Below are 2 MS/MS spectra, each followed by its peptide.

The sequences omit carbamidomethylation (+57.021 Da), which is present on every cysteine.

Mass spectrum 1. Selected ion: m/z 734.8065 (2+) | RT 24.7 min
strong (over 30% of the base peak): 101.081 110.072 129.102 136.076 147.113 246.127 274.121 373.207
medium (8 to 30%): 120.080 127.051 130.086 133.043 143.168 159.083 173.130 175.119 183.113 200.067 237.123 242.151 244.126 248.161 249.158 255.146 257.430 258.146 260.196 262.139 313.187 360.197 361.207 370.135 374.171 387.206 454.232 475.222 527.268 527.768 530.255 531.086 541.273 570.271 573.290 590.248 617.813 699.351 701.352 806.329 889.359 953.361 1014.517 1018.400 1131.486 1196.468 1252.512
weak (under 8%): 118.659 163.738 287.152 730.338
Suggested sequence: CLLEM(+15.99)TDDDANR (very high)
Elemental formula: C56H93N17O25S2
Matched intensity: 28%
Bond coverage: 8 of 11
Organism: Homo sapiens
Residues whose order the peaks leave open: C1-L2, T6-D7, A10-N11
Peak labels: 246.127 a2 | 274.121 b2 | 360.197 y3 | 1018.400 y9-CH4SO | 175.119 y1 | 953.361 y8 | 133.043 a1 | 806.329 y7 | 387.206 b3 | 889.359 y8-CH4SO | 475.222 y4 | 1131.486 y10-CH4SO | 590.248 y5

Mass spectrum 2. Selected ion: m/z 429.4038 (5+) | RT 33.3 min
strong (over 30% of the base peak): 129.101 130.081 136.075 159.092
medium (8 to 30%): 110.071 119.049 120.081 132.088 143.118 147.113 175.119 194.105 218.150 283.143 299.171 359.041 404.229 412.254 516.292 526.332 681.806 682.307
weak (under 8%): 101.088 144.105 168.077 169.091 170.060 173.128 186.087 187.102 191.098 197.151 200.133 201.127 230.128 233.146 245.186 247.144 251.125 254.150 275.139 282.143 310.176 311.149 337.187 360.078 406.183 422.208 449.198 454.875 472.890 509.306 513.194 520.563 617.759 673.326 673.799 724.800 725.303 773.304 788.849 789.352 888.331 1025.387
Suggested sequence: KYFLHDDRDDGVDYWAK (high)
Elemental formula: C98H135N25O30
Matched intensity: 51%
Bond coverage: 5 of 16
Organism: Homo sapiens
Residues whose order the peaks leave open: K1-G11, V12-D13
Peak labels: 136.075 immonium Y | 159.092 immonium W | 129.101 y1-H2O | 218.150 y2 | 147.113 y1 | 110.071 immonium H | 120.081 immonium F | 404.229 y3 | 194.105 y3-NH3^2 | 682.307 b11^2 isotope | 681.806 b11^2 | 789.352 b13^2 isotope | 788.849 b13^2 | 454.875 b11^3 | 275.139 b2-NH3 | 422.208 b3-NH3

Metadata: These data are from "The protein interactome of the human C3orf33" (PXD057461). The sample derives from Homo sapiens. RIPA/IP buffer lysis, anti-Flag M2 magnetic bead pull-down, 3xFlag peptide elution, reduction, alkylation, trypsin digestion, C18 desalting; LC-MS/MS on Q Exactive. The peptides result from digestion with trypsin. The spectra were recorded on Q Exactive.